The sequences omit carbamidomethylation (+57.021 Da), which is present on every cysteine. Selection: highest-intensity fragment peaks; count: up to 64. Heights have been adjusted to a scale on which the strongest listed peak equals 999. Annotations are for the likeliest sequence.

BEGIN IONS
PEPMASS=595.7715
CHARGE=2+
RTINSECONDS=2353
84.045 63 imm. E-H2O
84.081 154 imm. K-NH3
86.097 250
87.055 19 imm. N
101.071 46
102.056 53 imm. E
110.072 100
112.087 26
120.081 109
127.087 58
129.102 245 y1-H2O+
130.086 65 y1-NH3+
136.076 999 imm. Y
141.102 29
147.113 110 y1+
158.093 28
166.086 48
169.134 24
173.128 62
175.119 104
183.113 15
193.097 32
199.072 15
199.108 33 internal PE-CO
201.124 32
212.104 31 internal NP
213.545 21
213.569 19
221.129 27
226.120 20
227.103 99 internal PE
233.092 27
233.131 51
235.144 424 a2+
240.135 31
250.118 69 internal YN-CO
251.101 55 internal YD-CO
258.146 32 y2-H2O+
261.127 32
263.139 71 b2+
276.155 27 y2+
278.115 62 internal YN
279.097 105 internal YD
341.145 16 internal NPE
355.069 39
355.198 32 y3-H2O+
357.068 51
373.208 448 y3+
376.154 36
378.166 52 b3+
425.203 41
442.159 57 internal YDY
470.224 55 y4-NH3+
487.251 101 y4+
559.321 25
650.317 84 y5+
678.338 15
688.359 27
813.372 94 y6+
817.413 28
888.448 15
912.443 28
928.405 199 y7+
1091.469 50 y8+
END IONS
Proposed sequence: VYDYYNPEK, near certain, 99%
Molecular formula: C56H75N11O18 | Error: -0.6 ppm | Bonds covered: 8 of 8 | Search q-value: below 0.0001 | Measured neutral mass: 1189.528 Da | Order taken from the database: none

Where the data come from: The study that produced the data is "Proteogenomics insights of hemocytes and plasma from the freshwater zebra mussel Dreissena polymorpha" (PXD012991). Sample source (organism): Dreissena polymorpha. Digestion of the proteins employed trypsin. Measured on Q Exactive.